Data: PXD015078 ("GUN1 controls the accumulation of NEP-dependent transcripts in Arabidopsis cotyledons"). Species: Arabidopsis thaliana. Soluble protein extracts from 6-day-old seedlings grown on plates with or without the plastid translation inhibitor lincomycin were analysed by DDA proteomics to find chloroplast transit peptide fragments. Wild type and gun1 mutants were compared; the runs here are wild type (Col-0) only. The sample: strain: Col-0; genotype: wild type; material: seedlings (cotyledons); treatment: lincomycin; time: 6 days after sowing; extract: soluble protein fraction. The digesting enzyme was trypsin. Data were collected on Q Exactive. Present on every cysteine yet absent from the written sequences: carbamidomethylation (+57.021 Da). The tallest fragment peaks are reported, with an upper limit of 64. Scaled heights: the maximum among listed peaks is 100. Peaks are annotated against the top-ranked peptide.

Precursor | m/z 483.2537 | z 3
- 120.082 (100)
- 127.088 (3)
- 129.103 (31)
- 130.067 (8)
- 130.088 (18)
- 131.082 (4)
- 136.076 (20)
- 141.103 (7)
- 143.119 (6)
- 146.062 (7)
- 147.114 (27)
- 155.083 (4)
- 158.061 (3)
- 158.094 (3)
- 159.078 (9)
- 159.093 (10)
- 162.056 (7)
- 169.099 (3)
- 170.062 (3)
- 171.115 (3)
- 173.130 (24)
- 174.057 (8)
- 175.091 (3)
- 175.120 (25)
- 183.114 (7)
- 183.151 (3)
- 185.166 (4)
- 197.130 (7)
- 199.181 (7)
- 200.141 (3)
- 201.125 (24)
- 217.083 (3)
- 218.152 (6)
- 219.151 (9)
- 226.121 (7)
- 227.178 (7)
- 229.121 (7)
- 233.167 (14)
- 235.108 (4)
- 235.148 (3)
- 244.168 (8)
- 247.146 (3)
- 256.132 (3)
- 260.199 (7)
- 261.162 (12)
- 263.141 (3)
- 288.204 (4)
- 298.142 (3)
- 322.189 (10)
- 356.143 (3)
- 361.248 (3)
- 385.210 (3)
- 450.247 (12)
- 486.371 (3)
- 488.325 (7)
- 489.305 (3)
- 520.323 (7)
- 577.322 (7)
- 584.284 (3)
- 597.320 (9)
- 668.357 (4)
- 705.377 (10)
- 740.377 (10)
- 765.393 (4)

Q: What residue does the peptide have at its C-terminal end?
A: R, that is, arginine.

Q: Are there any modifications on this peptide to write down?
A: Nope.

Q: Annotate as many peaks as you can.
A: 175.12 y1; 450.25 y3; 597.32 y4; 668.36 y5; 261.16 b2; 158.09 y1-NH3; 233.17 a2; 120.08 immonium F; 136.08 immonium Y

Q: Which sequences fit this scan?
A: FIYVEQAFFQR 99%

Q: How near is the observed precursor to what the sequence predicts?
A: m/z (calc) = 483.2505; error = +6.7 ppm.

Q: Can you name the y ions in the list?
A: y1, y3, y4 and y5.

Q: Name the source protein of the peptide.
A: Probable alpha-mannosidase At5g13980 (At5g13980, Q8LPJ3), residues 90 to 100 (shared; other genes: 4).